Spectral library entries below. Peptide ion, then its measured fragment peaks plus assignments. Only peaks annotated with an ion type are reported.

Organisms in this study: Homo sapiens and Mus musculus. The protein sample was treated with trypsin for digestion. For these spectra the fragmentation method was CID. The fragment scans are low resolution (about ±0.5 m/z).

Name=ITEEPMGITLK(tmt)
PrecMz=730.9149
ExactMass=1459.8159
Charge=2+
m/z	rel. int.	Ion
1085.4	13	b_10
1067.4	5	b_10-H2O
989.5	5	y_7 iso1
988.6	100	y_7
954.3	6	b_9-H2O
891.5	14	y_6
871.3	51	b_8
853.3	10	b_8-H2O
760.5	22	y_5
758.3	5	b_7
722.1	36	precursor-H2O 2+
703.5	16	y_4
701.3	8	b_6
683.3	5	b_6-H2O
674.3	12	y_10 2+
623.9	16	y_9 2+
590.4	98	y_3
570.3	8	b_5
494.8	52	y_7 2+
489.4	18	y_2
473.3	18	b_4
455.4	8	b_4-H2O
376.2	33	y_1
ID confidence: 99%